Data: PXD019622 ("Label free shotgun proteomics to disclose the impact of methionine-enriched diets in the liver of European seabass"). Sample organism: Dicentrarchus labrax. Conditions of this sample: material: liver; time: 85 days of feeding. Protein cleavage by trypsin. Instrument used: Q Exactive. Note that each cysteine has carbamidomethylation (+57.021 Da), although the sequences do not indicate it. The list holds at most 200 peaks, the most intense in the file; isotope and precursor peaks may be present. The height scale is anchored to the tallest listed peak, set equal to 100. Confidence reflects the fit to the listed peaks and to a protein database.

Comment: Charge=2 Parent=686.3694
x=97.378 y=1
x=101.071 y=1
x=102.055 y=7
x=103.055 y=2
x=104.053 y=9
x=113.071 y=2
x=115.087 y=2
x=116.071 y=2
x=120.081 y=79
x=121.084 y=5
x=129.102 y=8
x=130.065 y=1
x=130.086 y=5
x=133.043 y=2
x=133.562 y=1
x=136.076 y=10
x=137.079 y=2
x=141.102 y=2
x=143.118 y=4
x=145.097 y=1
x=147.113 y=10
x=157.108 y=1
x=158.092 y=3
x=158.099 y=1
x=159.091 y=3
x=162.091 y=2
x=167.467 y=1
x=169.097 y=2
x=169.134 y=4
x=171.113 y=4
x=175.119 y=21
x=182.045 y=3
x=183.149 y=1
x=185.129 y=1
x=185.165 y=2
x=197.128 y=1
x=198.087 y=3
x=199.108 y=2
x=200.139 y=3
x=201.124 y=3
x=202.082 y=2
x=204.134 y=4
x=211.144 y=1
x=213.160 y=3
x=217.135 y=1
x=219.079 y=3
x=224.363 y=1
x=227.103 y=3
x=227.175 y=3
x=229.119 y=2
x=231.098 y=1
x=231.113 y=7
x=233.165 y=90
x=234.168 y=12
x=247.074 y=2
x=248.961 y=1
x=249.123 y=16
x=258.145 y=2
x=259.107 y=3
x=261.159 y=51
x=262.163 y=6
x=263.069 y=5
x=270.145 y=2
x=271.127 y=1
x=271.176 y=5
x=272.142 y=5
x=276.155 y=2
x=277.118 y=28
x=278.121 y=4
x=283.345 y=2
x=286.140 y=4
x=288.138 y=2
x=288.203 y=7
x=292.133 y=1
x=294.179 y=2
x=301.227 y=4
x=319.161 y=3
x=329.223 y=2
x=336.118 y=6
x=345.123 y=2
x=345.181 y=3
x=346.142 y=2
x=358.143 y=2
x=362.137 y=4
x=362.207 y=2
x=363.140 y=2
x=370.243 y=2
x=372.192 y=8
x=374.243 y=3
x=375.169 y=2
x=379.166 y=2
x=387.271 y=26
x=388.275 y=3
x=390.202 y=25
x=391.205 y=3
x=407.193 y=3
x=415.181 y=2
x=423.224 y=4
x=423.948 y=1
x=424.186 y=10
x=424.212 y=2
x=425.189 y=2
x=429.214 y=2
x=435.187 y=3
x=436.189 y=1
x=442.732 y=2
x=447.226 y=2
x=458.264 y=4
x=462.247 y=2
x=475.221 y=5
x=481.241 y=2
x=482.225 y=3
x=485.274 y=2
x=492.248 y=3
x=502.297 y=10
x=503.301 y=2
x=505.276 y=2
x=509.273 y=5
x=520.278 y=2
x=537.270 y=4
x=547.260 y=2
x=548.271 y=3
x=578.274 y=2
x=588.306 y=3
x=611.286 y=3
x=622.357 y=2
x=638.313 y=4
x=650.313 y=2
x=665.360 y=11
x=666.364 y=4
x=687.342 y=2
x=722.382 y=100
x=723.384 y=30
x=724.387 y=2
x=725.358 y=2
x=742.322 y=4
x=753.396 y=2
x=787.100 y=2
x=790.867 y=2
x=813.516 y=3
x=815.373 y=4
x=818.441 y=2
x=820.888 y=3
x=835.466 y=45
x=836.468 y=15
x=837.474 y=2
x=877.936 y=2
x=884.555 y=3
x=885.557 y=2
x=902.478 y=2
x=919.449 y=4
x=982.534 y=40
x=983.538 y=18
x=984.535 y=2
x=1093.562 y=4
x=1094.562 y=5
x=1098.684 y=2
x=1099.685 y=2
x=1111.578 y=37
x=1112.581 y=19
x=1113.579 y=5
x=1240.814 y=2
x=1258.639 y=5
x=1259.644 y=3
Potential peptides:
1) LFEFLGYDVLR: confident
Mods: none; Molecular formula: C67H98N14O17; Calculated monoisotopic mass: 1370.7234 Da; Precursor error: +0.6 ppm; Bond coverage: 10 of 10; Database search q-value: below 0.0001; Observed mass: 1370.724 Da; Order not shown by the fragments: none
Fragment ions:
102.055 imm. E
120.081 imm. F
121.084 imm. F iso1
136.076 imm. Y
137.079 imm. Y iso1
143.118 int. LG-CO
157.108 y1-H2O+
158.092 y1-NH3+
171.113 int. LG
175.119 y1+
185.165 int. VL-CO
213.160 int. VL
233.165 a2+
234.168 a2+ iso1
249.123 int. FE-CO
259.107 int. FE-H2O
261.159 b2+
262.163 b2+ iso1
271.176 y2-NH3+
277.118 int. FE
278.121 int. FE iso1
288.203 y2+
336.118 int. GYD
362.207 a3+
370.243 y3-NH3+
372.192 b3-H2O+
387.271 y3+
388.275 y3+ iso1
390.202 b3+
391.205 b3+ iso1
424.186 int. FEF
425.189 int. FEF iso1
435.187 int. GYDV
436.189 int. GYDV iso1
447.226 int. EFLG
481.241 int. FLGY
485.274 y4-NH3+
502.297 y4+
503.301 y4+ iso1
509.273 a4+
537.270 b4+
665.360 y5+
666.364 y5+ iso1
722.382 y6+
723.384 y6+ iso1
724.387 y6+ iso2
818.441 y7-NH3+
835.466 y7+
836.468 y7+ iso1
837.474 y7+ iso2
982.534 y8+
983.538 y8+ iso1
984.535 y8+ iso2
1093.562 y9-H2O+
1094.562 y9-H2O+ iso1
1111.578 y9+
1112.581 y9+ iso1
1113.579 y9+ iso2
1258.639 y10+
1259.644 y10+ iso1
Looks chimeric with: LCTLAALDILLR (2+, m/z 686.40): b3+ 375.169, y7+ 813.516, y8+ 884.555, y10+ 1098.684